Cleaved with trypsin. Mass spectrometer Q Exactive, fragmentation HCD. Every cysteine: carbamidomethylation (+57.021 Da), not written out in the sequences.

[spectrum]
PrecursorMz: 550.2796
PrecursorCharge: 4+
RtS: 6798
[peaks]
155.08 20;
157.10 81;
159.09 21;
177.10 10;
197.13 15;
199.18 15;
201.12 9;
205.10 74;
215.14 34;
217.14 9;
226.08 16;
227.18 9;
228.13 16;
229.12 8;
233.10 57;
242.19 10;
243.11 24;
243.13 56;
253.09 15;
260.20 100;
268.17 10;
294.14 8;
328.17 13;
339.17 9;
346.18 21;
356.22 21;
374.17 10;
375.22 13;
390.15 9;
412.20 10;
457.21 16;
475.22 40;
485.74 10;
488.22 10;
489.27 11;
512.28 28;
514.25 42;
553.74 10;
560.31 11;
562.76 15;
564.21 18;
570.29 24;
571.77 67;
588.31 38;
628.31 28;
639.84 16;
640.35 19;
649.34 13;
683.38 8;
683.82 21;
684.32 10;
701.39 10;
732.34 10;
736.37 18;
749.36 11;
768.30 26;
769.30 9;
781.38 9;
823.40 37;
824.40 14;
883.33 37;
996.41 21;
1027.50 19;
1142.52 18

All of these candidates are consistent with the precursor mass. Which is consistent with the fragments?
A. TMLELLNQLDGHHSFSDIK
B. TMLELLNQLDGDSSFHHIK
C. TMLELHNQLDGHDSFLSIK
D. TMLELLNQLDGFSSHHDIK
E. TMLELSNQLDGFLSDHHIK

TMLELLNQLDGFSSHHDIK, labeled D.

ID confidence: confident
Matched peaks: 199.18 [int(LL-CO)]; 201.12 [int(LD-CO)]; 205.10 [a2]; 215.14 [int(LE-CO)]; 227.18 [int(LL)]; 228.13 [int(LN)]; 229.12 [int(LD)]; 233.10 [b2]; 242.19 [y2-H2O]; 243.11 [int(NQ)]; 243.13 [int(LE)]; 253.09 [int(HD)]; 260.20 [y2]; 328.17 [b3-H2O]; 346.18 [b3]; 374.17 [int(MLE)]; 375.22 [y3]; 390.15 [int(HHD)]; 412.20 [y7(2+)]; 457.21 [b4-H2O]; 475.22 [b4]; 485.74 [y8(2+)]; 512.28 [y4]; 514.25 [y9(2+)]; 560.31 [a5]; 562.76 [y10-H2O(2+)]; 570.29 [b5-H2O]; 571.77 [y10(2+)]; 588.31 [b5]; 628.31 [y11(2+)]; 649.34 [y5]; 683.38 [b6-H2O]; 683.82 [y12-NH3(2+)]; 701.39 [b6]; 736.37 [y6]; 749.36 [y13(2+)]; 823.40 [y7]; 1027.50 [y9]; 1142.52 [y10]